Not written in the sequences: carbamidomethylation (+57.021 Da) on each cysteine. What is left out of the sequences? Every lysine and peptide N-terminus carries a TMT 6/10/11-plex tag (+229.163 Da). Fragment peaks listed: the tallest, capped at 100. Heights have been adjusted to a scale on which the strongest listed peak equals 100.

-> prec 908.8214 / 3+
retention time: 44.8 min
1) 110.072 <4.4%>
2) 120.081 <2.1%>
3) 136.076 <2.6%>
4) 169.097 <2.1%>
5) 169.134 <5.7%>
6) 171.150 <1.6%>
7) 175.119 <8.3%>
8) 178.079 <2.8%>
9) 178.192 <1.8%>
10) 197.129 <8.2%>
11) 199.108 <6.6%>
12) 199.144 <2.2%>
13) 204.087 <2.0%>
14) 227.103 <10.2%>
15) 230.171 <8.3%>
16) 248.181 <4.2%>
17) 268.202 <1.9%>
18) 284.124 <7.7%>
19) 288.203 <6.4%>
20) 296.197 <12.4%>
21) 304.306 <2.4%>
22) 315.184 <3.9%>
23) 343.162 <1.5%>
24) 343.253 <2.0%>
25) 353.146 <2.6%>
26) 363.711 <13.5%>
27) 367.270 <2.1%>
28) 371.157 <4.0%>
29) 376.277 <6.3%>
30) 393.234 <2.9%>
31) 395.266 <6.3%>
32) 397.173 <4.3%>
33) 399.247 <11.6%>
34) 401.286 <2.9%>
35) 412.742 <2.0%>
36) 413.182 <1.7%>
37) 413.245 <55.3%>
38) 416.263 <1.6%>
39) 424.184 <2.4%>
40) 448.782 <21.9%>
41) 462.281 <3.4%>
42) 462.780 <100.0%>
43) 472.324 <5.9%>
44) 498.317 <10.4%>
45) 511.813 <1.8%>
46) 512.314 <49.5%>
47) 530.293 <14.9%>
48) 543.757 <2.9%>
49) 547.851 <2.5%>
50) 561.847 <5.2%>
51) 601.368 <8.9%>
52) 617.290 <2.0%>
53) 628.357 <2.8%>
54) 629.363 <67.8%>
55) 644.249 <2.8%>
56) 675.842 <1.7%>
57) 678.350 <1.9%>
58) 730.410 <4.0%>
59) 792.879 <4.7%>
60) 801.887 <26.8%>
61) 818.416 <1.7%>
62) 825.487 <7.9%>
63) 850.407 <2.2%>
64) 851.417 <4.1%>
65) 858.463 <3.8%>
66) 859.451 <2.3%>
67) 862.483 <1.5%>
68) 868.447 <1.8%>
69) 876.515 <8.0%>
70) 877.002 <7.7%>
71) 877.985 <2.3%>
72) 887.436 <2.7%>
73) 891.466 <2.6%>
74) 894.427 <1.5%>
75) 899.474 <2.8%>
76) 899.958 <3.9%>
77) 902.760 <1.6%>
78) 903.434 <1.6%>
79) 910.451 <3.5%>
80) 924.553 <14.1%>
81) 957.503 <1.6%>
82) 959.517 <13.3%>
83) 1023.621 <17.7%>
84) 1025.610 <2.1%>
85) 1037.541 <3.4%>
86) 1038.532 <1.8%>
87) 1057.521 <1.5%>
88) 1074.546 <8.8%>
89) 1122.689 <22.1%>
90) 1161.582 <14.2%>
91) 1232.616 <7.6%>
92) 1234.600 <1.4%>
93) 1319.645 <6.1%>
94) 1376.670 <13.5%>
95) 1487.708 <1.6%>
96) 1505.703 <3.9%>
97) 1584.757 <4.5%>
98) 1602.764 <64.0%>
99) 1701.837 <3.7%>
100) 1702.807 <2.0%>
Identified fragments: 175.119 -> y1, 288.203 -> y2, 401.286 -> y3, 472.324 -> y4, 601.368 -> y5, 730.410 -> y6, 858.463 -> y7, 959.517 -> y8, 1074.546 -> y9, 1161.582 -> y10, 1232.616 -> y11, 1319.645 -> y12, 1376.670 -> y13, 1505.703 -> y14, 1602.764 -> y15, 801.887 -> y15 2+, 1701.837 -> y16, 851.417 -> y16 2+, 393.234 -> b1, 530.293 -> b2, 629.363 -> b3, 315.184 -> b3 2+, 363.711 -> b4 2+, 825.487 -> b5, 413.245 -> b5 2+, 924.553 -> b6, 462.780 -> b6 2+, 1023.621 -> b7, 512.314 -> b7 2+, 1122.689 -> b8, 561.847 -> b8 2+, 1057.521 -> y9-NH3, 1487.708 -> y14-H2O, 1584.757 -> y15-H2O, 792.879 -> y15-H2O 2+, 169.134 -> int VP-CO, 171.150 -> int VV-CO, 197.129 -> int VP, 199.108 -> int PE-CO, 199.144 -> int VV, 227.103 -> int PE, 284.124 -> int PEG, 296.197 -> int VPV, 371.157 -> int PEGS, 395.266 -> int VPVV, 110.072 -> immonium H, 136.076 -> immonium Y, 230.171 -> cleaved tag
Proposed peptide: YHVPVVVVPEGSASDTQEQ[Deamidated]AILR 99%
Mods: deamidation on Q19
Error: +3.3 ppm
Bonds covered: 22 of 22
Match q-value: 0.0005
Protein match: Dolichyl-diphosphooligosaccharide--protein glycosyltransferase subunit 2 (Rpn2, P25235)
Protein positions: 267-289
Order not shown by the fragments: none

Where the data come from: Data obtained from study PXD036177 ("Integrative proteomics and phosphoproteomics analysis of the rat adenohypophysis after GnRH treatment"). The analysed material came from Rattus norvegicus. Conditions of this sample: material: adenohypophysis; multiplexed conditions: negative control and GnRH (gonadorelin) treated. Proteins were subjected to digestion with trypsin. Fragmentation was carried out by HCD, with Q Exactive HF as the instrument.